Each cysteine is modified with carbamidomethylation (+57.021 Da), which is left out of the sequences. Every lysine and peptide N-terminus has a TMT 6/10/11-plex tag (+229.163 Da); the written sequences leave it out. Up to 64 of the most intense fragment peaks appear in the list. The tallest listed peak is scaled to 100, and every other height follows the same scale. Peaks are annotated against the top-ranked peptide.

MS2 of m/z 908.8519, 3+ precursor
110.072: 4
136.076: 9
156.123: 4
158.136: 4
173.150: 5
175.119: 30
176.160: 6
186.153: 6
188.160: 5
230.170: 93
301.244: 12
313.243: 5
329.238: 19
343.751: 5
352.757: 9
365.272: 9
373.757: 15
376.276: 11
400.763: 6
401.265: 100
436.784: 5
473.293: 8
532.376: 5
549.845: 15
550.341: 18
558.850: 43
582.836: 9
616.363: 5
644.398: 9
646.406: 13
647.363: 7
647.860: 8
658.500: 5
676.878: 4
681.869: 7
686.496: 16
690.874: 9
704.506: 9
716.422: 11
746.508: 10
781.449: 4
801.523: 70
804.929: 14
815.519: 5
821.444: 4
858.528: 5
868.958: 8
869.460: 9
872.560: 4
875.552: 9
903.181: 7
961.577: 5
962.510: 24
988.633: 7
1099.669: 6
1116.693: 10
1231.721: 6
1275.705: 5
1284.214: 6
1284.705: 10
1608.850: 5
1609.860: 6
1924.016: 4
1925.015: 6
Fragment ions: [(136.076, "imm. Y"), (175.119, "y1"), (230.170, "cleaved tag"), (301.244, "a1"), (329.238, "b1"), (343.751, "b2^2"), (373.757, "y4^2"), (401.265, "b3^2"), (436.784, "b4^2"), (473.293, "int. KN[+0.9840]"), (532.376, "y2"), (549.845, "y7-18^2"), (550.341, "y7-17^2"), (558.850, "y7^2"), (582.836, "b6^2"), (616.363, "y8^2"), (647.363, "b7^2"), (647.860, "b7^2 13C"), (658.500, "a2"), (681.869, "b8-18^2"), (686.496, "b2"), (690.874, "b8^2"), (716.422, "y10^2"), (746.508, "y4"), (801.523, "b3"), (804.929, "b10^2"), (858.528, "y5-17"), (868.958, "b11^2"), (869.460, "b11^2 13C"), (872.560, "b4"), (875.552, "y5"), (903.181, "prec-17^3"), (962.510, "y14^2"), (988.633, "y6"), (1099.669, "y7-17"), (1116.693, "y7"), (1231.721, "y8"), (1275.705, "b16^2"), (1608.850, "b10"), (1609.860, "b10 13C"), (1924.016, "y14"), (1925.015, "y14 13C")]
Match: VKN[+0.9840]AYEESLDQLETLKR (99%)
Bonds covered: 14 of 16; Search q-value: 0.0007; Species: Mus musculus

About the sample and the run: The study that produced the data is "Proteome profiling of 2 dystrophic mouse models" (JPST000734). The sample comes from Mus musculus. The digestion used trypsin. Fragmentation was carried out by HCD, with Q Exactive as the instrument.